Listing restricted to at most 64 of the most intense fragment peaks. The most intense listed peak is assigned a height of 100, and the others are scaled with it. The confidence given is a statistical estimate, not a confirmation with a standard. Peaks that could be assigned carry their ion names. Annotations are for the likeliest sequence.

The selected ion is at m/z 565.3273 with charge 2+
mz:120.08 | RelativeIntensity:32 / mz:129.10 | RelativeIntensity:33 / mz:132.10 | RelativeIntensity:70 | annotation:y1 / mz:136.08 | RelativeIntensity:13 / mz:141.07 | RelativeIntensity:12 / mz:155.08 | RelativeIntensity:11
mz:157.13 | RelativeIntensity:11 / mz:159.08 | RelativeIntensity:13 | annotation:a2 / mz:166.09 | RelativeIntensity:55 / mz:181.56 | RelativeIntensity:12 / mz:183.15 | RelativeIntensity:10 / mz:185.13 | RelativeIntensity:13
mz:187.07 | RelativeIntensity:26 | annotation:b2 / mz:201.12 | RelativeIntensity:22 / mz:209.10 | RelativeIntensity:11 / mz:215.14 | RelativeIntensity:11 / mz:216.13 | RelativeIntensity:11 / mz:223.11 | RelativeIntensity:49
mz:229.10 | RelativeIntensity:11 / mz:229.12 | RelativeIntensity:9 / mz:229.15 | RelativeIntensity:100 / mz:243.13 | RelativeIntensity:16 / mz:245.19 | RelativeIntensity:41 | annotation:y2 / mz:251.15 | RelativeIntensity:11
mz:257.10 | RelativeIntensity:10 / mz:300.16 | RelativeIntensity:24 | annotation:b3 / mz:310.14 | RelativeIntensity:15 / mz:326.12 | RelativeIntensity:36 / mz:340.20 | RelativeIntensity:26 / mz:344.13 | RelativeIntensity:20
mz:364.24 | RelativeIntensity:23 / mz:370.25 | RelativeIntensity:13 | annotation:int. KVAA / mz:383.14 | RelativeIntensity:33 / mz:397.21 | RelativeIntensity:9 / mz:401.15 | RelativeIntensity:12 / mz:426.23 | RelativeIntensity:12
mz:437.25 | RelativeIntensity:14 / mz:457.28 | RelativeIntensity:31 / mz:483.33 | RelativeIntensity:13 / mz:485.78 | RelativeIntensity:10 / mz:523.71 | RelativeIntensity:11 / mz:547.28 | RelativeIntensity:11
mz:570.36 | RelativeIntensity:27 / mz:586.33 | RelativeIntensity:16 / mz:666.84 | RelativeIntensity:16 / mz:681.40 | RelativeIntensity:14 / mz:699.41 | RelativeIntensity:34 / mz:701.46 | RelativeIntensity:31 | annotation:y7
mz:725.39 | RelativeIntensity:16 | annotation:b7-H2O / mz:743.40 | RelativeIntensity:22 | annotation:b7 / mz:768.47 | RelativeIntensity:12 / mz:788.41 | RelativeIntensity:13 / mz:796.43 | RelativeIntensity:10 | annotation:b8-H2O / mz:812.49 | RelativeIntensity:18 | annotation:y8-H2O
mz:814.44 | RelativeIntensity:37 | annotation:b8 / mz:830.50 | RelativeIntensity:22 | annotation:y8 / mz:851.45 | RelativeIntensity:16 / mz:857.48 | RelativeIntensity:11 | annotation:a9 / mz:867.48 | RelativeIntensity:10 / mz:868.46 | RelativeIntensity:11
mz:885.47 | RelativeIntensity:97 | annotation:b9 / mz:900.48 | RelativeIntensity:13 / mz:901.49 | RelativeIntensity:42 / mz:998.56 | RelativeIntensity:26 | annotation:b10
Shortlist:
- ADLESKVAALL (high)
Chemical formula: C50H88N12O17
Theoretical neutral mass: 1128.6390 Da
Matched intensity: 33%
Bond coverage: 7 of 10
Precursor neutral mass: 1128.640 Da

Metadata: Material from Homo sapiens was analysed. Sarkosyl-insoluble, pronase-treated TDP-43 filaments dissolved in HFIP, reduced, alkylated, chymotrypsin-digested, STAGE-tip fractionated; nanoLC C18 (HSS T3) on Orbitrap Eclipse, DDA HCD MS2. Digested with chymotrypsin. Mass spectrometer: Orbitrap Eclipse. Fragmentation method: HCD.